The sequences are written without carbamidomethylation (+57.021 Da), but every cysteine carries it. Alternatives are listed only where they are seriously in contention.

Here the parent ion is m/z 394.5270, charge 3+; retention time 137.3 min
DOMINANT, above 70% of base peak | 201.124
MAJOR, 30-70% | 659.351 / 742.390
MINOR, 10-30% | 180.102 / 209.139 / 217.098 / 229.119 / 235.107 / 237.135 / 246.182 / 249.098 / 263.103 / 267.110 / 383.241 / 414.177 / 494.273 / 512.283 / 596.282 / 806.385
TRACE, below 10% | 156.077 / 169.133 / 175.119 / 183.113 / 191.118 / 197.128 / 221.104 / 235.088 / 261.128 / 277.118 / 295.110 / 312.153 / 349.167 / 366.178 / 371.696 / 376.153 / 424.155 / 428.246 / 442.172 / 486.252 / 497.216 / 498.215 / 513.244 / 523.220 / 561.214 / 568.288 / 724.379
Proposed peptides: {"FDLM[Oxidation]FEHVK": 0.99}
Modifications: oxidation on M4
Chemical formula: C55H80N12O15S
Calculated monoisotopic mass: 1180.5587 Da
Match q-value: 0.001
Neutral mass: 1180.559 Da
Order taken from the database: F1-D2, V8-K9
Fragment assignments: 235.107 = a2, 246.182 = y2, 263.103 = b2, 366.178 = internal-EHV, 376.153 = internal-DLM[Oxidation], 383.241 = y3, 414.177 = internal-FEH, 424.155 = internal-M[Oxidation]FE, 494.273 = y4-H2O, 512.283 = y4, 513.244 = internal-FEHV, 523.220 = b4, 561.214 = internal-M[Oxidation]FEH, 659.351 = y5, 742.390 = y6-CH4SO, 806.385 = y6

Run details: Recorded for this sample: organism: Thalassiosira pseudonana; strain: CCMP1335; material: whole cells; treatment: cobalt added (no zinc); time: log phase; medium: EDTA-buffered trace metal seawater medium. Proteolysis: trypsin. Which instrument? Q Exactive.